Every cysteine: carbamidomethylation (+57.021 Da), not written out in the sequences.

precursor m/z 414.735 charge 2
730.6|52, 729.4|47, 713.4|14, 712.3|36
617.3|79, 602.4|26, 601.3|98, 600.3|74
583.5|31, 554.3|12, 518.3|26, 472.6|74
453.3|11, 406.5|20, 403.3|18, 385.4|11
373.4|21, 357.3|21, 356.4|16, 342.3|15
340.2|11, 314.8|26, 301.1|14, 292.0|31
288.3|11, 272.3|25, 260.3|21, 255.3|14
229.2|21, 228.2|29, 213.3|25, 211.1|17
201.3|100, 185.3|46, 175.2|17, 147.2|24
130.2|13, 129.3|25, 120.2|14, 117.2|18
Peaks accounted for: 175.2: y1 +R, 272.3: y2 +P, 385.4: y3 +L, 472.6: y4 +S, 600.3: y5 +Q, 229.2: b2 +DI, 357.3: b3 +Q, 255.3: y2-17, 211.1: b2-18, 340.2: b3-17, 201.3: a2
Peptide: DIQSLPR
ID confidence: 0.90
Other possibilities: EARDPLK (0.05)
The fragments do not clearly separate these candidates.
Chemical formula: C35H61N11O12
Monoisotopic mass: 827.4501 Da
Intensity explained: 32%
Cleavages seen: 5 of 6
Neutral mass: 827.455 Da
Order not fixed by the main ion series: D1-I2

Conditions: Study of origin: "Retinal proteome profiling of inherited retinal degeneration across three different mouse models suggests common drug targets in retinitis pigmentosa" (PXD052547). The material is from Mus musculus. Sample conditions: material: retina; genotype: RhoP23H/WT heterozygous; health: retinitis pigmentosa model (autosomal dominant). Enzyme: trypsin. Run on Orbitrap Fusion Lumos, fragmented with HCD. Fragment m/z values are accurate only to about 0.5.